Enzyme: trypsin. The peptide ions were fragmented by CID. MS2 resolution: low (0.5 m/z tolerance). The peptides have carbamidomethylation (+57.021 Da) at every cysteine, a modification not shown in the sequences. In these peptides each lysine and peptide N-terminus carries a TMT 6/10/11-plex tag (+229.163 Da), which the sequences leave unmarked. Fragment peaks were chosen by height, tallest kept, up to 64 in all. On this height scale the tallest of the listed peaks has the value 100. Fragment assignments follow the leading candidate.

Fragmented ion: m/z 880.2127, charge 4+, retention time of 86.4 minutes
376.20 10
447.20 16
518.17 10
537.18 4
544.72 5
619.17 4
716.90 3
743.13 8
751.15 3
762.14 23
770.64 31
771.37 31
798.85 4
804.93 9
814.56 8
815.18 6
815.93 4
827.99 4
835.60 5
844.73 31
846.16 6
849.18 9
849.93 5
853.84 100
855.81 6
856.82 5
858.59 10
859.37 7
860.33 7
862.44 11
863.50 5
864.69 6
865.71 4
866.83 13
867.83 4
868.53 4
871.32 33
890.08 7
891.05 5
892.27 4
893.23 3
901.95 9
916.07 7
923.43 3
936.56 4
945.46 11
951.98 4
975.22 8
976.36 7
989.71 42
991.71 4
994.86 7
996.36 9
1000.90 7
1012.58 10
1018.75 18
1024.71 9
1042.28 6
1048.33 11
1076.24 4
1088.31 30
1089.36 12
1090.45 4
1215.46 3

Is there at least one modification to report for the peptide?
None.

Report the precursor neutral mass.
First m/z − 1.00728, then × 4: 3516.822 Da.

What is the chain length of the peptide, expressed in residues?
The peptide is 30 residues long.

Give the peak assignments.
376.20 y(1) +K | 447.20 y(2) +A | 518.17 y(3) +A | 619.17 y(4) +T | 771.37 y(14)++ | 844.73 y(15)++ +F | 901.95 y(16)++ +D | 945.46 y(17)++ +S | 996.36 y(18)++ +T | 1215.46 y(22)++ | 846.16 b(6) | 975.22 b(7) +E | 1088.31 b(8) +I | 858.59 b(14)++ | 989.71 b(16)++ +DF | 1089.36 b(8) isotope

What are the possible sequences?
DSATLEEIPLTQTSDFPPTATPASAQTAAK
Certainty: firm, 99%

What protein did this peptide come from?
Protocadherin 1 (Pcdh1, F7BJK1), residues 1043 to 1072.

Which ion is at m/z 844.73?
The ion at m/z 844.73 is y(15)++, corresponding to the last 15 residues (FPPTATPASAQTAAK), charge 2+.

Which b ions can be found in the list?
b6, b7, b8, b14 and b16.

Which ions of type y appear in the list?
y1, y2, y3, y4, y14, y15, y16, y17, y18 and y22.